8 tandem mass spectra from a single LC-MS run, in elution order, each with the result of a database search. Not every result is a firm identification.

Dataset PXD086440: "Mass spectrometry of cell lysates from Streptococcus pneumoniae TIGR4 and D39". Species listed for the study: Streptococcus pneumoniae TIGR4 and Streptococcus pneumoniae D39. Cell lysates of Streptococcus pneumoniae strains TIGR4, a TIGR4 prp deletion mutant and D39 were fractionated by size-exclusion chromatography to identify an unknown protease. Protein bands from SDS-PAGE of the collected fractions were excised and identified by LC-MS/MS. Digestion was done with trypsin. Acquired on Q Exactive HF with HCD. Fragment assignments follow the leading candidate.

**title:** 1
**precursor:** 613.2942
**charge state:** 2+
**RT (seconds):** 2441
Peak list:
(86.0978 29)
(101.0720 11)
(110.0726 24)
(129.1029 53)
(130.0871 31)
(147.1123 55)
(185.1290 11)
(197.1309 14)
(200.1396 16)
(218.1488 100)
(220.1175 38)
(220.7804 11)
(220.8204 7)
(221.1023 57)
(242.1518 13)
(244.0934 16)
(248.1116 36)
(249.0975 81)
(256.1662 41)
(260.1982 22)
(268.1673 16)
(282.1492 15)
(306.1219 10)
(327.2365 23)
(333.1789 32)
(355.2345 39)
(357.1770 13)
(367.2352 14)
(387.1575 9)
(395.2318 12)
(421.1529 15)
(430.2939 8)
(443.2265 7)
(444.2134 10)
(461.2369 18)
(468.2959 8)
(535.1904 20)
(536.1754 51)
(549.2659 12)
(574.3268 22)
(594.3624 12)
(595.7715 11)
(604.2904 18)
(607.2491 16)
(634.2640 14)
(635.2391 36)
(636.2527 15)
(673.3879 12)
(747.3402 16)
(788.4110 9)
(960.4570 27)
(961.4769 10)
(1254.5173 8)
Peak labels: 147.1123 -> y1 +K | 218.1488 -> y2 +A | 333.1789 -> y3 +D | 461.2369 -> y4 +Q | 574.3268 -> y5 +L | 673.3879 -> y6 +V | 788.4110 -> y7 +D | 960.4570 -> y9 +GD | 549.2659 -> y10++ +H | 129.1029 -> y1-H2O | 130.0871 -> y1-NH3 | 200.1396 -> y2-H2O | 443.2265 -> y4-H2O | 444.2134 -> y4-NH3 | 248.1116 -> b2-H2O | 249.0975 -> b2-NH3 | 306.1219 -> b3-NH3 | 421.1529 -> b4-NH3 | 535.1904 -> b5-H2O | 536.1754 -> b5-NH3 | 634.2640 -> b6-H2O | 635.2391 -> b6-NH3 | 747.3402 -> b7-H2O | 101.0720 -> a1 | 604.2904 -> parent-H2O++ | 242.1518 -> internal LQ | 244.0934 -> internal QD | 357.1770 -> internal LQD | 86.0978 -> Imm-L/I | 110.0726 -> Imm-H
Top candidate: QHGDDVLQDAK (99%)
Modified residues: none
Calculated monoisotopic mass: 1224.5735 Da
Matched intensity: 66%

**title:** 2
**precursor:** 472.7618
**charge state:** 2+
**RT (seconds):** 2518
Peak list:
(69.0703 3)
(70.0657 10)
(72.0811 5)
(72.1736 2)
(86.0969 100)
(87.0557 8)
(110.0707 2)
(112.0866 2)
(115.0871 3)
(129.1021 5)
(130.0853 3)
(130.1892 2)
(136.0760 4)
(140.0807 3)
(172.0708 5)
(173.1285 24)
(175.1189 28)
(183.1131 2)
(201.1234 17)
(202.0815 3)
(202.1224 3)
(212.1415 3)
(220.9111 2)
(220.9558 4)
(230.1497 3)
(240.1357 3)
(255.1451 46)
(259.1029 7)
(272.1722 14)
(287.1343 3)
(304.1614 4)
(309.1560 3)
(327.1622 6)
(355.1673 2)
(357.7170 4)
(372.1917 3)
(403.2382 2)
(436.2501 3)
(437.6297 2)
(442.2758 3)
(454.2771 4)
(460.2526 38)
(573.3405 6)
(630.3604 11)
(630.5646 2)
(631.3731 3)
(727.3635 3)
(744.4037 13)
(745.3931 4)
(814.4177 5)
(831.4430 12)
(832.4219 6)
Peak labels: 175.1189 -> y1 +R | 304.1614 -> y2 +E | 403.2382 -> y3 +V | 460.2526 -> y4 +G | 573.3405 -> y5 +I | 630.3604 -> y6 +G | 744.4037 -> y7 +N | 831.4430 -> y8 +S | 201.1234 -> b2 +IS | 372.1917 -> b4 +NG | 287.1343 -> y2-NH3 | 727.3635 -> y7-NH3 | 814.4177 -> y8-NH3 | 183.1131 -> b2-H2O | 355.1673 -> b4-NH3 | 173.1285 -> a2 | 172.0708 -> internal NG | 202.0815 -> internal SN | 259.1029 -> internal SNG | 72.0811 -> Imm-V | 86.0969 -> Imm-L/I | 87.0557 -> Imm-N | 112.0866 -> Imm-R-NH3
Top candidate: ISNGIGVER (99%)
Modified residues: none
Calculated monoisotopic mass: 943.5087 Da
Matched intensity: 66%

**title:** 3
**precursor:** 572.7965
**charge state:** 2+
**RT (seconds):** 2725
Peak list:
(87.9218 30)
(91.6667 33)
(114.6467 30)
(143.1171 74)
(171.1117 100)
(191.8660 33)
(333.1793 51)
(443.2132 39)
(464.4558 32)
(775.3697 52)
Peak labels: 333.1793 -> y3 +ADK | 775.3697 -> y7 | 171.1117 -> b2 +VA | 443.2132 -> y8-H2O++ | 143.1171 -> a2
Top candidate: VAAQELAEADK (90%)
Modified residues: none
Calculated monoisotopic mass: 1143.5772 Da
Matched intensity: 66%

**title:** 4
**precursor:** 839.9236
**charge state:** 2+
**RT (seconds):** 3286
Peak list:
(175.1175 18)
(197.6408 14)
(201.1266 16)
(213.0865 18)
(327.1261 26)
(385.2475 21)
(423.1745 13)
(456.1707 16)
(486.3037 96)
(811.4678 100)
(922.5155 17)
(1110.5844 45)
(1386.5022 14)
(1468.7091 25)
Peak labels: 175.1175 -> y1 +R | 486.3037 -> y4 +TPI | 811.4678 -> y7 +PID | 1110.5844 -> y10 +GNQ | 1468.7091 -> y13 +DNE | 922.5155 -> y8-NH3 | 213.0865 -> internal PD | 456.1707 -> internal PDNE
Top candidate: IPDNEGNQPIDTPIR (90%)
Modified residues: none
Calculated monoisotopic mass: 1677.8322 Da
Matched intensity: 76%

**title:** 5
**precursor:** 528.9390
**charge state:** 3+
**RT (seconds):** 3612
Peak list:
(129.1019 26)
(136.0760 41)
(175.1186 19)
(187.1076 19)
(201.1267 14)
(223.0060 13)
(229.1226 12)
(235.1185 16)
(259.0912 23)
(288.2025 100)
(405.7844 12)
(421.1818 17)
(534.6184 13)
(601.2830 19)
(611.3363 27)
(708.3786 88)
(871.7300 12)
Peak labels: 175.1186 -> y1 +R | 288.2025 -> y2 +L | 708.3786 -> y6 | 601.2830 -> b5 | 229.1226 -> y4-NH3++ | 235.1185 -> internal PH | 259.0912 -> internal EE | 421.1818 -> internal PHAD | 136.0760 -> Imm-Y
Top candidate: KDVEEYIPHADLR (90%)
Modified residues: none
Calculated monoisotopic mass: 1583.7944 Da
Matched intensity: 71%

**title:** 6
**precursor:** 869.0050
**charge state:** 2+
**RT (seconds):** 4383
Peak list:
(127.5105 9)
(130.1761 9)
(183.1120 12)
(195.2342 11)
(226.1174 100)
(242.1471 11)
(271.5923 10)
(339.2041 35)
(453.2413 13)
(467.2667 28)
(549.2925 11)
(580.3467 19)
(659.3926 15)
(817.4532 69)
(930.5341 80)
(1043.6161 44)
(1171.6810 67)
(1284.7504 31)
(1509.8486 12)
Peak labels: 659.3926 -> y7 | 817.4532 -> y9 +GT | 930.5341 -> y10 +I | 1043.6161 -> y11 +I | 1171.6810 -> y12 +Q | 1284.7504 -> y13 +I | 1509.8486 -> y15 +PQ | 453.2413 -> b4 | 549.2925 -> b5-NH3 | 226.1174 -> internal PQ | 242.1471 -> internal QI | 339.2041 -> internal PQI | 580.3467 -> internal PQIQI
Top candidate: LNPQIQIIGTGGVLTGR (90%)
Modified residues: none
Calculated monoisotopic mass: 1735.9945 Da
Matched intensity: 87%

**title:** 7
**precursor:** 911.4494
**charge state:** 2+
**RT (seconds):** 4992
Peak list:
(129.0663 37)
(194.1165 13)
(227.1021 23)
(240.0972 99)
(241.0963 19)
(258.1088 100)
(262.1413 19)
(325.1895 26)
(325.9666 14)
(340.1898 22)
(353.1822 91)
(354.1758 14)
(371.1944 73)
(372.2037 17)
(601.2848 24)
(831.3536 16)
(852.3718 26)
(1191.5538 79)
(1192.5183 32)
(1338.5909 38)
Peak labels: 262.1413 -> y2 +DK | 852.3718 -> y7 | 1191.5538 -> y10 +PEI | 258.1088 -> b2 +EQ | 371.1944 -> b3 +L | 240.0972 -> b2-H2O | 353.1822 -> b3-H2O | 227.1021 -> internal PE | 340.1898 -> internal PEI
Top candidate: EQLIFPEINFDDVDK (90%)
Modified residues: none
Calculated monoisotopic mass: 1820.8832 Da
Matched intensity: 68%

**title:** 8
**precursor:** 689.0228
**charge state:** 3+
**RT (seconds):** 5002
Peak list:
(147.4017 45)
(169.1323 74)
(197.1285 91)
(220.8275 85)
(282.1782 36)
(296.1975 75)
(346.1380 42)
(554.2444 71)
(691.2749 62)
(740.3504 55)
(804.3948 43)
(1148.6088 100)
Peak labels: 554.2444 -> y4 | 740.3504 -> y6 +SV | 1148.6088 -> y10 | 691.2749 -> b7 | 296.1975 -> internal PVV
Top candidate: TADQAGM(+15.99)IIPVVISVYEDK (60%)